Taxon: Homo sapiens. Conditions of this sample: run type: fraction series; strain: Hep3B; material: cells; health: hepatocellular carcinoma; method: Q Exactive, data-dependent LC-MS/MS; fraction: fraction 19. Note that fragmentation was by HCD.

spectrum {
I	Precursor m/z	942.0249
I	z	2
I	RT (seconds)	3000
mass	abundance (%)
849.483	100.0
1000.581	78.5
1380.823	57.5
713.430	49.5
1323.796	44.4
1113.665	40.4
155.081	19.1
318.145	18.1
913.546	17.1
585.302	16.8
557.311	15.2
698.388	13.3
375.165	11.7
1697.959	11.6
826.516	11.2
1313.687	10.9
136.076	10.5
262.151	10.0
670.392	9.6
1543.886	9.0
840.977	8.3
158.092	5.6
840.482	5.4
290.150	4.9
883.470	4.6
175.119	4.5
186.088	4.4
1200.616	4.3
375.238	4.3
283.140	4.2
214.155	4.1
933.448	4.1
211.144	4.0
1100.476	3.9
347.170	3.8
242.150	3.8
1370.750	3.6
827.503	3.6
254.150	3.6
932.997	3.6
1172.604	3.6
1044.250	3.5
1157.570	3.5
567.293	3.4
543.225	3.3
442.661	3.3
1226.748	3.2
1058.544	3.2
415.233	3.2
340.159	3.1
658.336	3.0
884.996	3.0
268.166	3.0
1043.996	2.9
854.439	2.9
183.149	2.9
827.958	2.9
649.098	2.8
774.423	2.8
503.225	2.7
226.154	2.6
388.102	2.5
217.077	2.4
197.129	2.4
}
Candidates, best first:
1. NAPGYGPIISSLPQLLSR (99%)
Elemental formula: C85H139N23O25; Theoretical neutral mass: 1882.0312 Da; Precursor mass error: +2.1 ppm; Bonds covered: 15 of 17; From protein: Cleavage and polyadenylation specificity factor subunit 5 (NUDT21, O43809)
Annotation: y1 175.119, y2 262.151, y3 375.238, y6 713.430, y7 826.516, y8 913.546, y9 1000.581, y10 1113.665, y11 1226.748, y12 1323.796, y13 1380.823, y14 1543.886, y16 1697.959, y16++ 849.483, y17++ 884.996, b2 186.088, b3 283.140, b4 340.159, b5 503.225, b9 883.470, y16-H2O++ 840.482, y16-NH3++ 840.977, b6-NH3 543.225, a2 158.092, int. PG 155.081, int. PI-CO 183.149, int. PI 211.144, int. QL-CO 214.155, int. QL 242.150, int. GPI 268.166, int. PGY 318.145, int. PGYG 375.165, int. PGYGPI 585.302, immonium Y 136.076